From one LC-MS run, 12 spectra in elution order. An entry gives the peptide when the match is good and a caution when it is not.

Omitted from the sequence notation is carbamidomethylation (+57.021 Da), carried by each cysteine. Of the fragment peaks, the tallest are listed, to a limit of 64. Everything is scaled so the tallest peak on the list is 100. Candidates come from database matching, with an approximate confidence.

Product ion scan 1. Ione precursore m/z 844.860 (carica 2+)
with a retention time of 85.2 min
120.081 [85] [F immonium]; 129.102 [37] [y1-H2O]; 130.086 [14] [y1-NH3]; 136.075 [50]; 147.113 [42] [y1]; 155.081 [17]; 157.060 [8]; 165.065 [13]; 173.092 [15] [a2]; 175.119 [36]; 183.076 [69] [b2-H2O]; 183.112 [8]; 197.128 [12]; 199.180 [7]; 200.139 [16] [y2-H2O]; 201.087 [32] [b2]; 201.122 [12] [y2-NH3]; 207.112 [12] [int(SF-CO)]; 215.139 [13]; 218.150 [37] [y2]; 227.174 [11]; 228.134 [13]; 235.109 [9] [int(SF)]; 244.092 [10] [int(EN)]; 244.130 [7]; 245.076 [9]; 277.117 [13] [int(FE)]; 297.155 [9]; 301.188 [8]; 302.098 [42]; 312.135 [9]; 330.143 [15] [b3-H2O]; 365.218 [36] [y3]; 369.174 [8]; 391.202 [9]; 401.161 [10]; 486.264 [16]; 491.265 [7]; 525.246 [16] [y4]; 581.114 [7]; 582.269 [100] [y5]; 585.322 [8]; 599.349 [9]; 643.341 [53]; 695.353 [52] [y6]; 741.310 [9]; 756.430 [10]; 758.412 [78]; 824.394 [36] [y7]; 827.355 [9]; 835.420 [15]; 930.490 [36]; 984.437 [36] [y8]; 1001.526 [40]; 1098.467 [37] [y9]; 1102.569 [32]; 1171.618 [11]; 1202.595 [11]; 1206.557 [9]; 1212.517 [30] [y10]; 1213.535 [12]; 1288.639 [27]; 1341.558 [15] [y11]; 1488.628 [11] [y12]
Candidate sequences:
  (ac)-ASFENNCEIGCFAK [0.99]
Taxon: Homo sapiens
Probable co-eluting peptide: DGEVDATASSIPELER/2 at m/z 844.90, with y1 175.119, b3 302.098, y5 643.341, y8 930.490, y9 1001.526, y10 1102.569, y12 1288.639

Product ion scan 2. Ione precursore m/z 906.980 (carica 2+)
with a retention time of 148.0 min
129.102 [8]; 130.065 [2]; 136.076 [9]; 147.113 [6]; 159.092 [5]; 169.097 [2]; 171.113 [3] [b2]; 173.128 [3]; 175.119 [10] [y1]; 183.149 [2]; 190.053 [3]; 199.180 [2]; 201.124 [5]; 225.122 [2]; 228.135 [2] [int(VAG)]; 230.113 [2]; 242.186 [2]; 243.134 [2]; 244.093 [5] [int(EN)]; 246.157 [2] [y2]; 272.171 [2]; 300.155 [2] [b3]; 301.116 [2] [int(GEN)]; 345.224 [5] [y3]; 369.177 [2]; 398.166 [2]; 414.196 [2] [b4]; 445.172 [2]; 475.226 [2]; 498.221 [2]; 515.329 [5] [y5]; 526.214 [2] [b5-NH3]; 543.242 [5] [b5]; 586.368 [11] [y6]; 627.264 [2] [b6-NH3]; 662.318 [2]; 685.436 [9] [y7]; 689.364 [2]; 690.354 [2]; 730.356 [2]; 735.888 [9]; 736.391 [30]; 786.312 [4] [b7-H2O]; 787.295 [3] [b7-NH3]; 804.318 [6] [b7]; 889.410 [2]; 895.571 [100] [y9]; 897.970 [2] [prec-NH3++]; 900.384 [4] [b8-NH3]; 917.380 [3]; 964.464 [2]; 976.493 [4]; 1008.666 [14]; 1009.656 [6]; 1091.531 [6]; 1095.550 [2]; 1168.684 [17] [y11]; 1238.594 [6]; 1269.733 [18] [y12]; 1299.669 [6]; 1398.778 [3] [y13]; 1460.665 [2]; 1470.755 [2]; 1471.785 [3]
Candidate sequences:
  LGENETCIPIVAGIVAR isolated at M+1 [0.90]
Taxon: Homo sapiens

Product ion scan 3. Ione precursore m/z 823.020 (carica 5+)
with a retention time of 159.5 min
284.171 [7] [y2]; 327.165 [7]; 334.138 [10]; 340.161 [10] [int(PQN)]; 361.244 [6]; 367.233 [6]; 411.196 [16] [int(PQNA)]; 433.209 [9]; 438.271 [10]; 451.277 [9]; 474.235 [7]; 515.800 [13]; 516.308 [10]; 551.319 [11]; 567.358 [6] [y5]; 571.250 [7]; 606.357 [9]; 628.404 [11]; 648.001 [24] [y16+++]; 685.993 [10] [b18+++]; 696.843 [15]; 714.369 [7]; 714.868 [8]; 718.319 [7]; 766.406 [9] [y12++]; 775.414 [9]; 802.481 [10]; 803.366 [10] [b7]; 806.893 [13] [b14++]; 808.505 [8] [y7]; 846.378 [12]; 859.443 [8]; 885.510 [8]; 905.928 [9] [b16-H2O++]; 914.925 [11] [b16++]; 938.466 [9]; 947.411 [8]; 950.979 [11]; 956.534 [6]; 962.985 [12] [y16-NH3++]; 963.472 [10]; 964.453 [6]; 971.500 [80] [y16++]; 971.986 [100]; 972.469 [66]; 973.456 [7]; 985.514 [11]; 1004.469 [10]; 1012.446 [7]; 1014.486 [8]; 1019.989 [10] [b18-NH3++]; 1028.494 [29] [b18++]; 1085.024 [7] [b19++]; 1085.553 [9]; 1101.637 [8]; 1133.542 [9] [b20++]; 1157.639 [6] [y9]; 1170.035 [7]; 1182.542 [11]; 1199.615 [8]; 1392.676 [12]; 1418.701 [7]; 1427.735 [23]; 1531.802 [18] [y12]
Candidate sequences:
  STDKEEIKDQPQNVSENLLPQNAPNYWYLQGLIHK isolated at M+1 [0.80]
  STDKEEIKDQPQNVSENLLPQN(deam)APNYWYLQGLIHK [0.05]
Taxon: Homo sapiens
Probable co-eluting peptide: PAVVAPAPVVEAVSTPSAAFPSDATAEQGPILTK/4 at m/z 822.94, with y3 361.244, b4 367.233, b5 438.271, b7 606.357, y6 628.404, b9 802.481, y9 956.534, y14 1427.735

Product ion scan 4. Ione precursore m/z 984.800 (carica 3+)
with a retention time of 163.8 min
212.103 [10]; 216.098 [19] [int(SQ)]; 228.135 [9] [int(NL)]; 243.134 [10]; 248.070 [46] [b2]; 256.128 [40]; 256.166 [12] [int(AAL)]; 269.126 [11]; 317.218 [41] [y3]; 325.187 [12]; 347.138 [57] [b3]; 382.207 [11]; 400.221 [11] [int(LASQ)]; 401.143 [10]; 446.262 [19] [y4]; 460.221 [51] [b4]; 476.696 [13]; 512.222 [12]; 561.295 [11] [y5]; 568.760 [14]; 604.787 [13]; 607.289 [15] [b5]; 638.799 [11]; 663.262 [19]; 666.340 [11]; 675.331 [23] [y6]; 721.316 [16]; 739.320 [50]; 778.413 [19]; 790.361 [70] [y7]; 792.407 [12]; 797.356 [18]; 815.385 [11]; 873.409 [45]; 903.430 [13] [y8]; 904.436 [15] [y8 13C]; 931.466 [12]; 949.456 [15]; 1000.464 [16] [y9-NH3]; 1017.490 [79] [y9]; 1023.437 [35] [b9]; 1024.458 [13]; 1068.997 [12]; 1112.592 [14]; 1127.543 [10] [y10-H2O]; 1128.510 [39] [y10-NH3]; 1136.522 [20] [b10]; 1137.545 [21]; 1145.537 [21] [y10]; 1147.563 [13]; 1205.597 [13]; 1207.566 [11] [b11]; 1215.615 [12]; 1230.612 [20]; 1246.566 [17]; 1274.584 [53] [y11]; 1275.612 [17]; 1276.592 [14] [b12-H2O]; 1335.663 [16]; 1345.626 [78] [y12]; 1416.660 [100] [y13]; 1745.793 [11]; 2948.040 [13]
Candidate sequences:
  SCVLFNCAALASQIAAEQNLDNDEGLK isolated at M+1 [0.85]
  SCVLFNCAALASQ(deam)IAAEQNLDNDEGLK [0.05]
Deamidation and a 13C precursor both add about 1 Da.
Taxon: Homo sapiens

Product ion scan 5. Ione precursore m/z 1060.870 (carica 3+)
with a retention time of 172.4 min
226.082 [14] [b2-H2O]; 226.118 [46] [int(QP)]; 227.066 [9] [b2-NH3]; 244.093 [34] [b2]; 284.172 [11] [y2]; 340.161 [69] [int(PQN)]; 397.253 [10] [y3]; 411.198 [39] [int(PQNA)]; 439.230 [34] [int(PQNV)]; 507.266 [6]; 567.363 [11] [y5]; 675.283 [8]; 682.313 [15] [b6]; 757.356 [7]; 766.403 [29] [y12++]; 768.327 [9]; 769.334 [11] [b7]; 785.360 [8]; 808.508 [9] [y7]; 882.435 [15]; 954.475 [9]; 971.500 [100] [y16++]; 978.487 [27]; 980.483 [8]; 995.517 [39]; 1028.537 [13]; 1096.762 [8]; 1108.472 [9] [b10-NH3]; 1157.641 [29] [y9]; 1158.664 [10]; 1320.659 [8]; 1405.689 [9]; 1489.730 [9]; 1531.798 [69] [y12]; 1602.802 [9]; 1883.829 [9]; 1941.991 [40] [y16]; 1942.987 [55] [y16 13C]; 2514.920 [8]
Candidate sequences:
  DQPQNVSENLLPQNAPNYWYLQGLIHK isolated at M+1 [0.85]
Taxon: Homo sapiens

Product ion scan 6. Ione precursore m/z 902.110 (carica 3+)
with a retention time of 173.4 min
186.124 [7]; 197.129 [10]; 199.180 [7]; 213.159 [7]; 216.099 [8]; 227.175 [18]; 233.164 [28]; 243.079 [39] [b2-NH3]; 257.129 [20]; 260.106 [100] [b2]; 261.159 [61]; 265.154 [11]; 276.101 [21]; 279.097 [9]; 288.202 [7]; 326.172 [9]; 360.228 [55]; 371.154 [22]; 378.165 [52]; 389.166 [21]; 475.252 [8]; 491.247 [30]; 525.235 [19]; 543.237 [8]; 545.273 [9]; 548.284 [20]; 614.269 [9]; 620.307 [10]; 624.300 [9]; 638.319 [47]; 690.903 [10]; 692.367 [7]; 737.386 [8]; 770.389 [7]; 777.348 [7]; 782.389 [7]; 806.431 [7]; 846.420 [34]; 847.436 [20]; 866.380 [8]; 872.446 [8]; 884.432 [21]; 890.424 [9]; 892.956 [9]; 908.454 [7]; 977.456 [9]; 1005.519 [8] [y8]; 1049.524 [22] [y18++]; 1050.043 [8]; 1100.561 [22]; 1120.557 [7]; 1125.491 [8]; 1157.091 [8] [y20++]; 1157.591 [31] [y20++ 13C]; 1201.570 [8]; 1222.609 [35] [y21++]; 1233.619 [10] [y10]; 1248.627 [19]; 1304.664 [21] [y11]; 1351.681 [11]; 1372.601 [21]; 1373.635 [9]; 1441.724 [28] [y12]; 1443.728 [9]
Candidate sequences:
  MQMNTNQLTSIHADLCQLCLLAK isolated at M+1 [0.90]
Taxon: Homo sapiens

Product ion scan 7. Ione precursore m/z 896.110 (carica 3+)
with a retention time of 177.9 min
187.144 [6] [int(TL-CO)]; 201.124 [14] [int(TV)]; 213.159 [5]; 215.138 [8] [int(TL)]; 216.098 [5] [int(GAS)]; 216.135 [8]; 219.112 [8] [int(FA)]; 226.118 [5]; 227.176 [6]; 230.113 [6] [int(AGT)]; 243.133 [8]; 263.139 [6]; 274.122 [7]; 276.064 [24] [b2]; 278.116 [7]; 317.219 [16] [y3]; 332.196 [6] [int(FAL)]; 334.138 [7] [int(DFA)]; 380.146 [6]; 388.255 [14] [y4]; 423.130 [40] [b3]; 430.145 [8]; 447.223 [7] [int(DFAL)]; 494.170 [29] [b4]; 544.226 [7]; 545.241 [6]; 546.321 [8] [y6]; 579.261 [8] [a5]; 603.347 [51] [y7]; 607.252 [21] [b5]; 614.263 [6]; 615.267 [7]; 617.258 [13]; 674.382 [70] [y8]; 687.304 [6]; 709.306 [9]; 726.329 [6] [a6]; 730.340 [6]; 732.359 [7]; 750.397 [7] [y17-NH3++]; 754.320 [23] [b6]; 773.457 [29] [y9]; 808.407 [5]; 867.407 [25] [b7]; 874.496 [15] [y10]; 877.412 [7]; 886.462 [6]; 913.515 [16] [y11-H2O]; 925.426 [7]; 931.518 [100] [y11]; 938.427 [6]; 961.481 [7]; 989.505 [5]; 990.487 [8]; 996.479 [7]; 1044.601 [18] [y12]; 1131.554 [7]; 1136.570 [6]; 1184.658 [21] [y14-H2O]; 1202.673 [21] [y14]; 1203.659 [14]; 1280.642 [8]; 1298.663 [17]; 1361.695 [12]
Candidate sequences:
  CDFALFLGASSENAGTLGTVAGSAAGLK isolated at M+1 [0.80]
  CDFALFLGASSEN(deam)AGTLGTVAGSAAGLK [0.10]
Deamidation and a 13C precursor both add about 1 Da.
Taxon: Homo sapiens

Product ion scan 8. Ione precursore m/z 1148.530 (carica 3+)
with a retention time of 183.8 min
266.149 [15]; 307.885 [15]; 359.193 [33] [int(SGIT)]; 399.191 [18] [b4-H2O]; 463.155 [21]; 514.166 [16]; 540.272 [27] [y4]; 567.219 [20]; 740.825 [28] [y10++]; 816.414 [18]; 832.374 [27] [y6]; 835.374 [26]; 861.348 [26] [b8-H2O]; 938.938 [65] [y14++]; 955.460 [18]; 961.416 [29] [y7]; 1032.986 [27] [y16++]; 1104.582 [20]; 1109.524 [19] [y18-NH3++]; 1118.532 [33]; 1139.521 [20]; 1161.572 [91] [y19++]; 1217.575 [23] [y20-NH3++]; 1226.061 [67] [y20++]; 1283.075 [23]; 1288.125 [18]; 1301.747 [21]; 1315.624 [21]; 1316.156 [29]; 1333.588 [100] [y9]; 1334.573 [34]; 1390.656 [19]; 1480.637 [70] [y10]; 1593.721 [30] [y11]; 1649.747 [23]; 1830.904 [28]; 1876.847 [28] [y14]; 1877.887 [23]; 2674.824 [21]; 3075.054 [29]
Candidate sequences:
  ESISSCNTIESGITSPSVLFWWEYEHNNR isolated at M+1 [0.85]
  ESISSCN(deam)TIESGITSPSVLFWWEYEHNNR [0.05]
Deamidation and a 13C precursor both add about 1 Da.
Taxon: Homo sapiens

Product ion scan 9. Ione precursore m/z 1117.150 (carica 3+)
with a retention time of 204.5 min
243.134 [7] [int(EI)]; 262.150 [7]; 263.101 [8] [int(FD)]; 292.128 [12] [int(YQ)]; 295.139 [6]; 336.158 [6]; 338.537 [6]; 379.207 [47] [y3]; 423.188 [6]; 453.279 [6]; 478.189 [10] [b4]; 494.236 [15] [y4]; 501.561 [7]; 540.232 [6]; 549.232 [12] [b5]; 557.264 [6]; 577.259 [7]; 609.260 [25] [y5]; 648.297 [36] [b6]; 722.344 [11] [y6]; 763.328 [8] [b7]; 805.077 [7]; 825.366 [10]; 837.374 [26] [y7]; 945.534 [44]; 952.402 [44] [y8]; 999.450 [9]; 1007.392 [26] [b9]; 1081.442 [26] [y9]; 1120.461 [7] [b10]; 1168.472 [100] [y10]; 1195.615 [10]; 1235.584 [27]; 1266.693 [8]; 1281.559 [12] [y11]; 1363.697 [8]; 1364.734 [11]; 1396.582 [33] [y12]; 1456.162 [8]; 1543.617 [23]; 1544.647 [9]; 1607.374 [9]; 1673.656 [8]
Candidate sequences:
  ADYQAVDDEIEANLEEFDISEDDIDDGFR isolated at M+1 [0.85]
Taxon: Homo sapiens

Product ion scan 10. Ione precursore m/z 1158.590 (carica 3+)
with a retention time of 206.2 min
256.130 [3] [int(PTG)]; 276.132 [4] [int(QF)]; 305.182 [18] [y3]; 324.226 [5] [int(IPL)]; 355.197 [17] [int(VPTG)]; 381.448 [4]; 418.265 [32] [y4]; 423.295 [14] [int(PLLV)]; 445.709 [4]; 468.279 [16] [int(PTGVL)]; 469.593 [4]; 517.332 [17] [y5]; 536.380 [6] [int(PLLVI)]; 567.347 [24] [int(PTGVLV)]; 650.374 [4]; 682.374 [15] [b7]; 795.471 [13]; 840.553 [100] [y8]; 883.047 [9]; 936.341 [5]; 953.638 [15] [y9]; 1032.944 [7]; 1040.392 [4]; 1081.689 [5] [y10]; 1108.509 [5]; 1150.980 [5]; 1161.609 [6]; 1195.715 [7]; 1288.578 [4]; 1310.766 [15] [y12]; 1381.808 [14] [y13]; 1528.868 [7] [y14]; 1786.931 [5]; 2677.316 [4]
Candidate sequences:
  DLVPTGVLVTN(deam)GDYDQEQFADNQIPLLVIGTK [0.65]
  DLVPTGVLVTNGDYDQEQ(deam)FADNQIPLLVIGTK [0.10]
  DLVPTGVLVTNGDYDQ(deam)EQFADNQIPLLVIGTK [0.10]
  DLVPTGVLVTNGDYDQEQFADNQIPLLVIGTK isolated at M+1 [0.05]
Taxon: Homo sapiens

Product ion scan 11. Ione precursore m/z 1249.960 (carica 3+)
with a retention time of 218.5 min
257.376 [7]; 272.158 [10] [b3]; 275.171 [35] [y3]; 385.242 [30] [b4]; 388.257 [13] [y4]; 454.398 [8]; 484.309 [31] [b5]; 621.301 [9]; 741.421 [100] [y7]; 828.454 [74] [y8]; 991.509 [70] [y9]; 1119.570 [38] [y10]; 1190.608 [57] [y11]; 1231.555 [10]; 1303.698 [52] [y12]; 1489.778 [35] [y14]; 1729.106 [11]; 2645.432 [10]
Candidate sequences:
  ASLLVSNQN(deam)GNMYTSSVYGSLASVLAQYSPQQLAGK [0.35]
  ASLLVSNQNGNMYTSSVYGSLASVLAQYSPQQLAGK isolated at M+1 [0.35]
  ASLLVSN(deam)QNGNMYTSSVYGSLASVLAQYSPQQLAGK [0.05]
  ASLLVSNQNGN(deam)MYTSSVYGSLASVLAQYSPQQLAGK [0.05]
Taxon: Homo sapiens

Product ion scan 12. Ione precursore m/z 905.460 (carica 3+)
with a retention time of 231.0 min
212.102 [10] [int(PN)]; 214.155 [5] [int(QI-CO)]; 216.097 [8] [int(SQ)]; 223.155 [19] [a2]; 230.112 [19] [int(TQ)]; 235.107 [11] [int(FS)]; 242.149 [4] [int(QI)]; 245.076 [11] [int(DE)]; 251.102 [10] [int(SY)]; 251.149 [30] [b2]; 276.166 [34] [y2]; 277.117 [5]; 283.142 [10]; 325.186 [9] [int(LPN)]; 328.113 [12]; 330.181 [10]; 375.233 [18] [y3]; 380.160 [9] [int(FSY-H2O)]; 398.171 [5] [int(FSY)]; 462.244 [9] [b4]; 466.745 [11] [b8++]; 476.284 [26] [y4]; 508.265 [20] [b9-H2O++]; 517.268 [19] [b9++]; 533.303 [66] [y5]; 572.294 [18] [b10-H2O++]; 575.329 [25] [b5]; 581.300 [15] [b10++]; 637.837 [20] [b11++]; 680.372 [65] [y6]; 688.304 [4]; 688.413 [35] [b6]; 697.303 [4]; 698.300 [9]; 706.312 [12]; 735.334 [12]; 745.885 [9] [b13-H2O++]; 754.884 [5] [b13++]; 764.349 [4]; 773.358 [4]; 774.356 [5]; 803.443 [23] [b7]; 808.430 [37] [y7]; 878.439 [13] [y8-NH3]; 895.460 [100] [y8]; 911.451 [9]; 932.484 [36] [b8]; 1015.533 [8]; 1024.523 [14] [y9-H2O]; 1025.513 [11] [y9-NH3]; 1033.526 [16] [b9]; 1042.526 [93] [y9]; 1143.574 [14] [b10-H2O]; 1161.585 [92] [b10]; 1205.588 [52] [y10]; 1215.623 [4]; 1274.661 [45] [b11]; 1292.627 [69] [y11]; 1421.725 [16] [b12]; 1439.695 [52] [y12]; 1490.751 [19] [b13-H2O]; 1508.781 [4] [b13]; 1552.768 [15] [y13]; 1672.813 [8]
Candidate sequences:
  HLPNLLDETQIFSYFSQFGTVTR isolated at M+1 [0.90]
Taxon: Homo sapiens

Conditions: Organism of origin: Homo sapiens. Experimental condition: material: cultured cells; medium: RPMI 1640 with 10% fetal calf serum. Digestion enzyme: trypsin. Fragmentation mode: HCD.